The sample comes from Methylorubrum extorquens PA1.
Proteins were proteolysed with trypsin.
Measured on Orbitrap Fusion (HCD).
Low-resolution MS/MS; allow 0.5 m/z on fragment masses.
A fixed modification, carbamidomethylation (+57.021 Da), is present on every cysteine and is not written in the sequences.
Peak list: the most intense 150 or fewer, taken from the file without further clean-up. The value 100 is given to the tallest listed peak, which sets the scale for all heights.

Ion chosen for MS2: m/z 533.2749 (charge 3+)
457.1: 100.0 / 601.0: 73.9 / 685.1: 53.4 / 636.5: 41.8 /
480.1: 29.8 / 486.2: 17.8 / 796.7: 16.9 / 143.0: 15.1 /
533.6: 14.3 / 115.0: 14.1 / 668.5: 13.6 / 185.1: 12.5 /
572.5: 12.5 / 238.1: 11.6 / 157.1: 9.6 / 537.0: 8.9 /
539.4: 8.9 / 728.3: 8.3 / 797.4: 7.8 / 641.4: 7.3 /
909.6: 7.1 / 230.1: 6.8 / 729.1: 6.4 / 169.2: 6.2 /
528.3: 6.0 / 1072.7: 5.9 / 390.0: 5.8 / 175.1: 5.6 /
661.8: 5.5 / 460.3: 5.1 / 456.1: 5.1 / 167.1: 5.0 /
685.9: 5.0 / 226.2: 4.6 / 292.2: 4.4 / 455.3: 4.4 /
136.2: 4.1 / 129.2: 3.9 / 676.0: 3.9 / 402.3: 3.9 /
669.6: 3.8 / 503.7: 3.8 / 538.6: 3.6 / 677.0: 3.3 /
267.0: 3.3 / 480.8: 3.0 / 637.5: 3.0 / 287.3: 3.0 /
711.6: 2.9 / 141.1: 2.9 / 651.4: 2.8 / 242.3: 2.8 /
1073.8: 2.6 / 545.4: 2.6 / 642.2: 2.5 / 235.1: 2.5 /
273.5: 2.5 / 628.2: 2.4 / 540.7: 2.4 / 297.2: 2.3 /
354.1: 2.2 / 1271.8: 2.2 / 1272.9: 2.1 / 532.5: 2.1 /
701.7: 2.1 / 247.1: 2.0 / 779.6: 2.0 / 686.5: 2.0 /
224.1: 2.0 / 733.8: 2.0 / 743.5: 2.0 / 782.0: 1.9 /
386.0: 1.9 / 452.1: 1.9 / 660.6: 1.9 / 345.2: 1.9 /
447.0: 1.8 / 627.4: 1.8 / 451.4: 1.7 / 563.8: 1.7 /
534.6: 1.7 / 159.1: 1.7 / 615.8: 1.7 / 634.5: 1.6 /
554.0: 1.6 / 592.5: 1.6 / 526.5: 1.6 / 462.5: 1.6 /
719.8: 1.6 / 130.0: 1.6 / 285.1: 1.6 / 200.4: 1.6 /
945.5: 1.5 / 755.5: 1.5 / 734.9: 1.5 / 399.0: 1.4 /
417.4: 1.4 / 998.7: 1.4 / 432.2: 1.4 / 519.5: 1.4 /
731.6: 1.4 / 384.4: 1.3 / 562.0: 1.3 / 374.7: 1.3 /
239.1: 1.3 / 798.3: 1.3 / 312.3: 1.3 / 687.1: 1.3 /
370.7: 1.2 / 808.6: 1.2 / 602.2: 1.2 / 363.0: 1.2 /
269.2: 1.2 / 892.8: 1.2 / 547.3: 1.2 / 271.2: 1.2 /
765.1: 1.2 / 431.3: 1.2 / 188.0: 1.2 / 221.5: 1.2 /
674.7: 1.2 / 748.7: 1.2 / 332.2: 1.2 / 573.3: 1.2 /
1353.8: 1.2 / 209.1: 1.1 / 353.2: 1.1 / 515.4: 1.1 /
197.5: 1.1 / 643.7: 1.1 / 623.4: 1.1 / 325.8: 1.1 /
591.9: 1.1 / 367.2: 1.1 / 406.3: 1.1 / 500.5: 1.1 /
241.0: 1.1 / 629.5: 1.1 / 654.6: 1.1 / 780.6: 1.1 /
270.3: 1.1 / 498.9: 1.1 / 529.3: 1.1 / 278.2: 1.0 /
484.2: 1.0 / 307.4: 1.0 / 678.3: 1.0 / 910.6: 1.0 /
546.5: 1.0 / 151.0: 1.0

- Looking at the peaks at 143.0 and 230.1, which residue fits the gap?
  Here the gap is 87.1, a match for serine (S) with its residue mass of 87.0.

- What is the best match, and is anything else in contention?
    AASPAGAYLQEHQVR | confident

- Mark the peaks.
  y12^3 or b10-H2O^2	457.1
y10^2	601.0
y12^2	685.1
y11^2	636.5
y13-H2O^3	480.1
y13^3	486.2
y6	796.7
b2	143.0
a2	115.0
y5	668.5
y9^2	572.5
y1-H2O	157.1
y8^2	537.0
y4	539.4
y13^2	728.3
y7	909.6
b3	230.1
y8	1072.7
y1	175.1
immonium Y	136.2
y3	402.3
y5 iso1	669.6
y5-NH3	651.4
y8 iso1	1073.8
y11	1271.8
y11 iso1	1272.9
y7 iso1	910.6

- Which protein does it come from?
  Aconitate hydratase (acnA, A0A2N9AR27), residues 687 to 701; number of other genes with the same peptide: 1.

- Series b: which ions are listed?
  b2 and b3.

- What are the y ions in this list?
  y1, y3, y4, y5, y6, y7, y8, y9, y10, y11, y12 and y13.